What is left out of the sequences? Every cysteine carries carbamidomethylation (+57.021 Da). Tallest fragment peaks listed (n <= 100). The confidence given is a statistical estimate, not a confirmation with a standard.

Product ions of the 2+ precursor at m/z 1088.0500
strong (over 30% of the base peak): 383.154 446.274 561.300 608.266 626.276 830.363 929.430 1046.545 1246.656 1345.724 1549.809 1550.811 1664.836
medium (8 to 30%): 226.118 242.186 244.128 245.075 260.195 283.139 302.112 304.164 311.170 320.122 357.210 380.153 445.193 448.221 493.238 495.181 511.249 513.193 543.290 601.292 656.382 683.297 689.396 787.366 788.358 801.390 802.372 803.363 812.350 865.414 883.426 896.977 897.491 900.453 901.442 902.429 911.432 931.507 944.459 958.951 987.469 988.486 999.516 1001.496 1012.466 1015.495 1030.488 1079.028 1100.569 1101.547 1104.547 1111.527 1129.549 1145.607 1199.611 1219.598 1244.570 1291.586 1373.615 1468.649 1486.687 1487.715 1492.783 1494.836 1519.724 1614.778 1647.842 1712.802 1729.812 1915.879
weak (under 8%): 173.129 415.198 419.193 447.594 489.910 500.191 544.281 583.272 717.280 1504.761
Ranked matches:
- ID(-18.01)GDKDGFVTVDELKDWIK: 45%
- IDGD(-18.01)KDGFVTVDELKDWIK: 45%
Positional isomers that this scan does not fully resolve.
Taxon: Homo sapiens
Observed mass: 2174.085 Da
Peak identities under the best match:
- y10, 1246.656
- b6, 626.276
- b9, 929.430
- b8, 830.363
- y11, 1345.724
- y3, 446.274
- y8, 1046.545
- y13 M+1, 1550.811
- y13, 1549.809
- y4, 561.300
- b6-H2O, 608.266
- y14, 1664.836
- b4, 383.154
- b16^2+, 865.414
- y9, 1145.607
- b10, 1030.488
- a8, 802.372
- y5, 689.396
- a9, 901.442
- y7, 931.507
- b12, 1244.570
- y12, 1492.783
- b7, 683.297
- b5, 511.249
- y4-H2O, 543.290
- int DW, 302.112
- y2, 260.195
- b11, 1129.549
- p-H2O^2+, 1079.028
- y15^2+, 896.977
- b14, 1486.687
- b16, 1729.812
- b5-H2O, 493.238
- b13, 1373.615
- b10-H2O, 1012.466
- b9-H2O, 911.432
- b8-H2O, 812.350
- int TVDE, 445.193
- b11-H2O, 1111.527
- b15, 1614.778
- int LKD, 357.210
- y2-H2O, 242.186
- y14-NH3, 1647.842
- a11, 1101.547
- int DGF, 320.122
- int DK, 244.128
- b16-NH3, 1712.802
- b17, 1915.879
- int GFV, 304.164
- int DE, 245.075
- y4-NH3, 544.281
- int DGFV, 419.193
- int DWI, 415.198

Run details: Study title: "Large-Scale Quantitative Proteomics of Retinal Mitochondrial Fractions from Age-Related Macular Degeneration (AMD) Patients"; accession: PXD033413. Species sampled: Homo sapiens. Sample details: material: retinal pigment epithelium, organelle-enriched fraction; clinical group: early AMD (Minnesota Grading System stage 2). Digestion of the proteins employed trypsin. Analysis was carried out on Orbitrap Fusion Lumos.